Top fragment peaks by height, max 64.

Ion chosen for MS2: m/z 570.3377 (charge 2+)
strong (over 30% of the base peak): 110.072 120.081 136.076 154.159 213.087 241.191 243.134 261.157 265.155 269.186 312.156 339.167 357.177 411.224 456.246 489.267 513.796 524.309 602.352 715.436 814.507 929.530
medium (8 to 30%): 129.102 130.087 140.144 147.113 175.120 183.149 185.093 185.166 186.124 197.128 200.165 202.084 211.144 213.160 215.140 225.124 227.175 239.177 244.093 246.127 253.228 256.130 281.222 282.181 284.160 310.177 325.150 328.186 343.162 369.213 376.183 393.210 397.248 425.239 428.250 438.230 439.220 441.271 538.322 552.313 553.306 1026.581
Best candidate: IPDVILIDGGK
Reliability: very strong
Mods: none; Molecular formula: C52H90N12O16; Calculated monoisotopic mass: 1138.6598 Da; Mass error: +0.9 ppm; Explained intensity: 35%; Precursor neutral mass: 1138.661 Da; Stretches of unproven order: none
What each peak is:
129.102	y1-H2O
130.087	y1-NH3
147.113	y1
183.149	a2
186.124	y2-H2O
211.144	b2
261.157	y3
312.156	int. PDV
328.186	int. DVI
343.162	int. IDGG
376.183	y4
397.248	a4
425.239	b4
441.271	int. DVIL
489.267	y5
513.796	y10²⁺
538.322	b5
602.352	y6
715.436	y7
814.507	y8
929.530	y9
1026.581	y10

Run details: enzyme=trypsin. Instrument: Q Exactive HF, HCD.